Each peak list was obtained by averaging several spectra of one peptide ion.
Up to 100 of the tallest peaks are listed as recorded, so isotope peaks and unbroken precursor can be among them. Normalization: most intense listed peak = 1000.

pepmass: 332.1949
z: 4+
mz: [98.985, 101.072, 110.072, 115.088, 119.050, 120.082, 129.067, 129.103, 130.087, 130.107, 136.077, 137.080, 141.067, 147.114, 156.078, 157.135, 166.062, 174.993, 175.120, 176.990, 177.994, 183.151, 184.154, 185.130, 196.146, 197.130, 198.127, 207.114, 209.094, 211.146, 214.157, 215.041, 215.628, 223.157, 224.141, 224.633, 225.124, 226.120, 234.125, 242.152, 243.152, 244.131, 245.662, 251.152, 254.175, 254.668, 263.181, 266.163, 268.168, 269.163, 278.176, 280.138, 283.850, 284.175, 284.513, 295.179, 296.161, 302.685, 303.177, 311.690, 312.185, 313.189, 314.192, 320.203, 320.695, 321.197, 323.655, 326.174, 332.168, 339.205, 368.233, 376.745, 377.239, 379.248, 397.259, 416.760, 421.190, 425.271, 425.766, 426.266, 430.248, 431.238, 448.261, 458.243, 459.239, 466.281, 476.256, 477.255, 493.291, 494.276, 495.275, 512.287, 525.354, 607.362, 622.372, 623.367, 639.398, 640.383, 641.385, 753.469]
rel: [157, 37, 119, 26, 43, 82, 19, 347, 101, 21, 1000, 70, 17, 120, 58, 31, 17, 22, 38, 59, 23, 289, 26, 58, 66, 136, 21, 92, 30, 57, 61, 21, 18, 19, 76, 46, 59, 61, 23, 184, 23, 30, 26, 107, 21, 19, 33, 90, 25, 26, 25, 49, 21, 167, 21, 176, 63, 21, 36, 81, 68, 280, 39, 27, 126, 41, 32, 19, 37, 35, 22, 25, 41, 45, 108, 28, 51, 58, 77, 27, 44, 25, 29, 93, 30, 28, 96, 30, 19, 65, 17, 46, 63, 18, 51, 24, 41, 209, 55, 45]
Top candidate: QLAYPIN(deam)KLHK
Match probability: 99%
Modifications: deamidation on N7 | Matched intensity: 72% | Bonds covered: 9 of 10 | Source protein: Small ribosomal subunit protein bS6 (rpsF, P02358)
Peak labels:
* 147.114 = y1
* 284.175 = y2
* 397.259 = y3
* 525.354 = y4
* 263.181 = y4²⁺
* 640.383 = y5
* 320.695 = y5²⁺
* 753.469 = y6
* 377.239 = y6²⁺
* 425.766 = y7²⁺
* 242.152 = b2
* 313.189 = b3
* 476.256 = b4
* 129.103 = y1-H2O
* 130.087 = y1-NH3
* 266.163 = y2-H2O
* 379.248 = y3-H2O
* 254.668 = y4-NH3²⁺
* 312.185 = y5-NH3²⁺
* 224.141 = b2-H2O
* 225.124 = b2-NH3
* 295.179 = b3-H2O
* 296.161 = b3-NH3
* 458.243 = b4-H2O
* 101.072 = a1
* 214.157 = a2
* 448.261 = a4
* 157.135 = int. LA-CO
* 183.151 = int. PI-CO
* 185.130 = int. LA
* 211.146 = int. PI
* 223.157 = int. LH-CO
* 244.131 = int. N(deam)K
* 251.152 = int. LH
* 326.174 = int. PIN(deam)
* 332.168 = int. AYP
* 494.276 = int. N(deam)KLH
* 110.072 = immonium H
* 136.077 = immonium Y
* 130.107 = y1-H2O isotope
* 137.080 = immonium Y isotope
* 184.154 = int. PI-CO isotope
* 243.152 = b2 isotope
* 314.192 = b3 isotope
* 321.197 = y5²⁺ isotope
* 426.266 = y7²⁺ isotope
* 459.239 = b4-H2O isotope
* 477.255 = b4 isotope
* 495.275 = int. N(deam)KLH isotope
* 641.385 = y5 isotope

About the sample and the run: Source species: Escherichia coli. Peptides were fragmented with HCD.